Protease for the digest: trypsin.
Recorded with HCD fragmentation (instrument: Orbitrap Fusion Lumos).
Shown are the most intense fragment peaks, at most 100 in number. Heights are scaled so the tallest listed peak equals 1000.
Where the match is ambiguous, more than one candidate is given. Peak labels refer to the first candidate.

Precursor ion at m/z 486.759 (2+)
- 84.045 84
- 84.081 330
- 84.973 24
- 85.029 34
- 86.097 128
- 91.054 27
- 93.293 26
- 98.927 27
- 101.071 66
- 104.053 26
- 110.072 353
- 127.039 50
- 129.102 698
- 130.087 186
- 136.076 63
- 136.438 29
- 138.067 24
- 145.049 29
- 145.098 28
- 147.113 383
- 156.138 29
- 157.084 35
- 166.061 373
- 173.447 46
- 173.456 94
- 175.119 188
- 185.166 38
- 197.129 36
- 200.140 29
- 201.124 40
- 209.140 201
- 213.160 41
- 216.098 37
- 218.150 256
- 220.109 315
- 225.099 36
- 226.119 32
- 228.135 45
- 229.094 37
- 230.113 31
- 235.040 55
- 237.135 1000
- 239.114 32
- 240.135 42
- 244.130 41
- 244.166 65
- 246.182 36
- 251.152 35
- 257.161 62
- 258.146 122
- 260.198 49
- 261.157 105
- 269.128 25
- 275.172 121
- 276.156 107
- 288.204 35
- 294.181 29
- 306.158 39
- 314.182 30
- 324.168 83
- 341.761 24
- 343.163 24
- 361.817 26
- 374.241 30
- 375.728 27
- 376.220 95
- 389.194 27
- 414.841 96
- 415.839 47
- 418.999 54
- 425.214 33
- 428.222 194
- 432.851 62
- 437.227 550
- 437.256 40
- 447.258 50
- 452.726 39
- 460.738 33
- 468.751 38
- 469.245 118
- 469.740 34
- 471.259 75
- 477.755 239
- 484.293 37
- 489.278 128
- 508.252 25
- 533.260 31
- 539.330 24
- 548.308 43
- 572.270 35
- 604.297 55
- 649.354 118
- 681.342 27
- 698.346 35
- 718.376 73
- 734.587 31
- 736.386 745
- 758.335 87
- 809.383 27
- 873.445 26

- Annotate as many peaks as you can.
  imm Q-NH3 (84.045) | imm K-NH3 (84.081) | imm Q (101.071) | imm H (110.072) | y1-H2O (129.102) | y1-NH3 (130.087) | y1 (147.113) | a2 (209.140) | internal-HS (225.099) | internal-TQ (230.113) | b2 (237.135) | y2-H2O (257.161) | y2-NH3 (258.146) | y2 (275.172) | b3-H2O (306.158) | b3 (324.168) | y3 (376.220) | b4 (425.214) | y8-H2O 2+ (428.222) | y8 2+ (437.227) | y4 (447.258) | prec-H2O 2+ (477.755) | b5-H2O (508.252) | y5 (548.308) | y6 (649.354) | b7 (698.346) | y7-H2O (718.376) | y7 (736.386) | b8-NH3 (809.383) | y8 (873.445)

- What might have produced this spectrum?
  VHSTTATQK (confident, 99%)

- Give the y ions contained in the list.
  y1, y2, y3, y4, y5, y6, y7 and y8.